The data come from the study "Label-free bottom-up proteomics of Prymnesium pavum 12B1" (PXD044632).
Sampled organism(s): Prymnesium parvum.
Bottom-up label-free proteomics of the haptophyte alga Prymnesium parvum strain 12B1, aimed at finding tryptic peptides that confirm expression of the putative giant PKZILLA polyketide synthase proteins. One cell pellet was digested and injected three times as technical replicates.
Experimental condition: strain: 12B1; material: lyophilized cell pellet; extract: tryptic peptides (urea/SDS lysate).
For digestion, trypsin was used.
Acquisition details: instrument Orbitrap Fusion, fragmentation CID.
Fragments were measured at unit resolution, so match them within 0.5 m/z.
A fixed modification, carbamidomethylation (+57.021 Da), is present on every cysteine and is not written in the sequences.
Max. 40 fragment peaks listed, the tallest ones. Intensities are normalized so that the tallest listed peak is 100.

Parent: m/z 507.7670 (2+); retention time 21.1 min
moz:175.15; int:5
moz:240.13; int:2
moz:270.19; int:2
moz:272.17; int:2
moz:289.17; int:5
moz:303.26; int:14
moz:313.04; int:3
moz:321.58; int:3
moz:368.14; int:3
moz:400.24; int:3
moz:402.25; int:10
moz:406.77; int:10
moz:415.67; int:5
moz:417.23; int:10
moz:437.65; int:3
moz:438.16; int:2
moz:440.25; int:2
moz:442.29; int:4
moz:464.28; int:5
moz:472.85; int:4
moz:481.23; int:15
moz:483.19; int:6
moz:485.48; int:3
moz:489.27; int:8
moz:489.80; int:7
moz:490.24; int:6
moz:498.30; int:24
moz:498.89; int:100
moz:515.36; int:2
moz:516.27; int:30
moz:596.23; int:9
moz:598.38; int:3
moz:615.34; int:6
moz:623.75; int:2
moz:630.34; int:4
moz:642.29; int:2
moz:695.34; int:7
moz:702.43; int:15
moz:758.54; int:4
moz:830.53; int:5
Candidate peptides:
#1 SPQSVVQNR, probability 0.99
Modifications: none
Formula: C41H71N15O15
Mass error: -5.9 ppm
Backbone bonds with an ion: 8 of 8
Protein: Integrin alpha-2 domain-containing protein (AB1Y20_021320, A0AB34JL81)
Species: Prymnesium parvum
Measured neutral mass: 1013.519 Da
Order not shown by the fragments: none
Explained peaks: {"y1": 175.15, "y2": 289.17, "y3": 417.23, "y4": 516.27, "y5": 615.34, "y6": 702.43, "y7": 830.53, "y8²⁺": 464.28, "b3": 313.04, "y2-NH3": 272.17, "y7-H2O²⁺": 406.77, "b5-H2O": 481.23, "parent-H2O²⁺": 498.89}